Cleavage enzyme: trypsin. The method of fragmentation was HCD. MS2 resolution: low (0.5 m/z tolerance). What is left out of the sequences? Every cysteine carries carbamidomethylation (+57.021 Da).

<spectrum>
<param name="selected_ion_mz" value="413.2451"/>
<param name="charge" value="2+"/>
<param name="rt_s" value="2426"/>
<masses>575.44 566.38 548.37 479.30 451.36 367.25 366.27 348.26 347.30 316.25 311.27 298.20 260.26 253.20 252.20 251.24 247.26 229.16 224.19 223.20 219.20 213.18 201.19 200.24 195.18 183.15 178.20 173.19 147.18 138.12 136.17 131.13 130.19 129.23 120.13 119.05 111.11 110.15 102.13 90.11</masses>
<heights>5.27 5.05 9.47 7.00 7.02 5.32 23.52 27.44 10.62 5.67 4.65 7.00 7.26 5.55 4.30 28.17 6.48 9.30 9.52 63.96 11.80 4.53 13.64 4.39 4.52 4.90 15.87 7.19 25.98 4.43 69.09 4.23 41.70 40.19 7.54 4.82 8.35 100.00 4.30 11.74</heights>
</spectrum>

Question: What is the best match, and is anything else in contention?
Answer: HIDISLK
Match confidence: fairly high
Close rivals: none

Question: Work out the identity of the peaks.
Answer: 223.20 a2, 130.19 y1-NH3, 129.23 y1-H2O, 251.24 b2, 348.26 b3-H2O, 147.18 y1, 366.27 b3, 347.30 y3, 548.37 b5-H2O, 260.26 y2, 451.36 a4, 479.30 b4, 367.25 b3 iso1, 575.44 y5, 566.38 b5

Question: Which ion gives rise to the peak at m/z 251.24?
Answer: m/z 251.24 is identified as b2, representing the first 2 residues (HI), charge 1+.

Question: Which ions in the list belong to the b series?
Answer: b2, b3, b4 and b5.

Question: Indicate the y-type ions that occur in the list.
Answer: y1, y2, y3 and y5.